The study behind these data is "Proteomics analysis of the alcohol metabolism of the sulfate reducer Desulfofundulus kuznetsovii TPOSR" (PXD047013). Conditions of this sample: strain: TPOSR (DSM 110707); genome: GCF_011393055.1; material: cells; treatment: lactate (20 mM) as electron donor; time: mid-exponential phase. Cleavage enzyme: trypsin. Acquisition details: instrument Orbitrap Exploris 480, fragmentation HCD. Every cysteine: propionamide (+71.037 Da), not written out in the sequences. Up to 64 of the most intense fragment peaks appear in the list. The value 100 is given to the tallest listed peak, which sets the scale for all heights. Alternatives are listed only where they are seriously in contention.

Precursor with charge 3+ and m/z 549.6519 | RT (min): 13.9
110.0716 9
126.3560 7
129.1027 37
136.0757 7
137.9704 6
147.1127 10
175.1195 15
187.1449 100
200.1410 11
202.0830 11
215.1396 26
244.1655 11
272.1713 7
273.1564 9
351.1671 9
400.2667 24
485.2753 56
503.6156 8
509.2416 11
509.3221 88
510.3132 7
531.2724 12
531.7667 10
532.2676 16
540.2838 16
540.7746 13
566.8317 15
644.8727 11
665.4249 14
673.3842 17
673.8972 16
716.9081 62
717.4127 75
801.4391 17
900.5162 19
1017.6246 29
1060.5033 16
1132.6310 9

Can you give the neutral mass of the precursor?
1645.934 Da, where the mass equals 3 times (m/z − 1.00728).

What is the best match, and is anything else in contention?
TLSGGVDPAALHKPKR, 0.99

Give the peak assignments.
110.0716 -> imm(H), 175.1195 -> y1, 187.1449 -> a2, 202.0830 -> SGG internal, 215.1396 -> b2, 400.2667 -> y3, 509.3221 -> y9^2+, 566.8317 -> y10^2+, 644.8727 -> y12^2+, 665.4249 -> y5, 673.3842 -> y13^2+, 716.9081 -> y14^2+, 717.4127 -> y14^2+ iso1, 1017.6246 -> y9